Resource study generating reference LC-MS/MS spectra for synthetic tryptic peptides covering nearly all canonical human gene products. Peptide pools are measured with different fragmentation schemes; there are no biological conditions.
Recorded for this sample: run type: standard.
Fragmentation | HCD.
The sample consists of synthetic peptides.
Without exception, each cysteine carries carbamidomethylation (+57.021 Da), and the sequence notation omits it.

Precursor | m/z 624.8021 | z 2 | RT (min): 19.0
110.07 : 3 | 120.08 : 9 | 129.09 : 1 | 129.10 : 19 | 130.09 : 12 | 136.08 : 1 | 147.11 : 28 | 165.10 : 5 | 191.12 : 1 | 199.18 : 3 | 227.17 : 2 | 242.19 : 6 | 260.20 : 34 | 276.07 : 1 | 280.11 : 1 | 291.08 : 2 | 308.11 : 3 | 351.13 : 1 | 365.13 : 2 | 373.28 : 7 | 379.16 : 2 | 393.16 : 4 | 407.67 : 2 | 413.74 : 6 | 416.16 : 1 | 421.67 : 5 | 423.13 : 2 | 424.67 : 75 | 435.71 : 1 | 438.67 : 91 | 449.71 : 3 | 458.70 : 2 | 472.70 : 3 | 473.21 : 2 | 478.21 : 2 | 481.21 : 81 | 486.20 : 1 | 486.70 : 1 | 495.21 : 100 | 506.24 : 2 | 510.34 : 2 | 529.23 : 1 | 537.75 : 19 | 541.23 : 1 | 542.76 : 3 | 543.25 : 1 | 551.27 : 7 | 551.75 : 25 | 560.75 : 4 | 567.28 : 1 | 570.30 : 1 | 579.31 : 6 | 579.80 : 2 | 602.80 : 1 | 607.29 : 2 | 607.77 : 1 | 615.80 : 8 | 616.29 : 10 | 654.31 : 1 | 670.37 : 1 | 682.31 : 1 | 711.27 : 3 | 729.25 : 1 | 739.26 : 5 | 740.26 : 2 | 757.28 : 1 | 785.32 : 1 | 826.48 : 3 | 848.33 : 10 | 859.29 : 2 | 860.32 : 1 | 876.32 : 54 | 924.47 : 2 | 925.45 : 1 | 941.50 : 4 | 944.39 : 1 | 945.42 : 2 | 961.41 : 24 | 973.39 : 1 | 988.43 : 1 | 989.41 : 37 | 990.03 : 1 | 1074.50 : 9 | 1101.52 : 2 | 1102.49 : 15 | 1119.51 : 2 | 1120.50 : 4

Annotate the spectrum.
147.11 = y1 | 260.20 = y2 | 373.28 = y3 | 510.34 = y4 | 670.37 = y5 | 826.48 = y6 | 413.74 = y6(2+) | 941.50 = y7 | 1101.52 = y8 | 551.27 = y8(2+) | 308.11 = b2 | 423.13 = b3 | 739.26 = b5 | 876.32 = b6 | 438.67 = b6(2+) | 989.41 = b7 | 495.21 = b7(2+) | 1102.49 = b8 | 551.75 = b8(2+) | 129.10 = y1-18 | 130.09 = y1-17 | 242.19 = y2-18 | 924.47 = y7-17 | 859.29 = b6-17 | 486.20 = b7-18(2+) | 486.70 = b7-17(2+) | 280.11 = a2 | 711.27 = a5 | 848.33 = a6 | 961.41 = a7 | 1074.50 = a8 | 615.80 = p-18(2+) | 616.29 = p-17(2+) | 199.18 = internal LI-28 | 227.17 = internal LI | 276.07 = internal CD | 567.28 = internal RCHL | 110.07 = immonium H | 120.08 = immonium F

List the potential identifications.
FCDRCHLIK
Assignment confidence: 0.99

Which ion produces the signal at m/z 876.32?
The peak at m/z 876.32 comes from b6, that is, the first 6 residues (FCDRCH), charge 1+.